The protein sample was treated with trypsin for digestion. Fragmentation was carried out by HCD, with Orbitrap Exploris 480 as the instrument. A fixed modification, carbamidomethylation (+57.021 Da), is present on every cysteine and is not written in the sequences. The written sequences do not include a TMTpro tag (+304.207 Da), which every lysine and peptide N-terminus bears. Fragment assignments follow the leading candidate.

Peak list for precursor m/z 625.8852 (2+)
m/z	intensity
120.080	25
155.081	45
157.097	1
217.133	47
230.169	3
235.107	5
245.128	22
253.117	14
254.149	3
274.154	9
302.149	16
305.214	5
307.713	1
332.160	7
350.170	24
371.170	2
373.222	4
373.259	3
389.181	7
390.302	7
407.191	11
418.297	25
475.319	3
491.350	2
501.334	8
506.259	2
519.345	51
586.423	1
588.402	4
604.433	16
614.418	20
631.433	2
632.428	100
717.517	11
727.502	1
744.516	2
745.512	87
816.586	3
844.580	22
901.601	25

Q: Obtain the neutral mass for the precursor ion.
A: 1249.756 Da. Working: subtract the proton mass 1.00728 from the m/z, then multiply by 2.

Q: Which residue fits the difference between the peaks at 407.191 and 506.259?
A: The gap is 99.068, which matches valine (V), residue mass 99.068.

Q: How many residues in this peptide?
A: Peptide length = 9 residues.

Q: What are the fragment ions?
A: y(2) 253.117, y(3) 350.170, y(4) 407.191, y(5) 506.259, b(1) 418.297, b(2) 519.345, b(3) 632.428, b(4) 745.512, b(5) 844.580, b(6) 901.601, y(2)-H2O 235.107, y(3)-H2O 332.160, y(4)-H2O 389.181, b(2)-H2O 501.334, b(3)-H2O 614.418, b(4)-H2O 727.502, a(1) 390.302, a(2) 491.350, a(3) 604.433, a(4) 717.517, a(5) 816.586, GP internal 155.081, VG internal 157.097, PF-CO internal 217.133, PF internal 245.128, VGP internal 254.149, GPF internal 302.149, immonium F 120.080, tag ion 305.214

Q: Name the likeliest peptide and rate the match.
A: LTIIVGPFS 99%

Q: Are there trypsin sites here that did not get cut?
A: Zero.

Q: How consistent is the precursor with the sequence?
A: The calculated m/z equals 625.8876; accordingly, the error equals -3.8 ppm.

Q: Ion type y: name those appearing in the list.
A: y2, y3, y4 and y5.

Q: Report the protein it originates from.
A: EGF-containing fibulin-like extracellular matrix protein 1 (EFEMP1, Q12805), residues 484 to 492.